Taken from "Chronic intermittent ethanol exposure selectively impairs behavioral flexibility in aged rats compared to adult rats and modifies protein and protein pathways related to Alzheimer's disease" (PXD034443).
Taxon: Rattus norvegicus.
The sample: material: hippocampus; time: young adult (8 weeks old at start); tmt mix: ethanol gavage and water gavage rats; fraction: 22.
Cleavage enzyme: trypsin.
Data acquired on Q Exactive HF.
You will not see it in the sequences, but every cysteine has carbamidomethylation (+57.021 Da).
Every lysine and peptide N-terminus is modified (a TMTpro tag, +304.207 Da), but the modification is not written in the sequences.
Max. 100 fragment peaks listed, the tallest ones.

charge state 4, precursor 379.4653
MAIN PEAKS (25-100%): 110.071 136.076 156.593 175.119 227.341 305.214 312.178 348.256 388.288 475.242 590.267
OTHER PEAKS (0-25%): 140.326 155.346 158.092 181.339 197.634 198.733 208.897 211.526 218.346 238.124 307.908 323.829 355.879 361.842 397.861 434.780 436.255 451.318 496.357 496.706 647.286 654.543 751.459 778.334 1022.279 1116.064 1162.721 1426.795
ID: MKGDYHR
Estimated probability: 99%
Not ruled out: nothing close
Elemental formula: C54[13C]14H109N15[15N]4O17S | Error: +0.0 ppm | Matched intensity: 53% | Protein: 14-3-3 protein epsilon (Ywhae, P62260) | Residues: 124-130
Matched peaks: 110.071: imm. H, 136.076: imm. Y, 156.593: y2 2+, 158.092: y1-NH3, 175.119: y1, 238.124: y3 2+, 305.214: whole tag, 312.178: y2, 434.780: b2 2+, 436.255: b1, 475.242: y3, 590.267: y4, 647.286: y5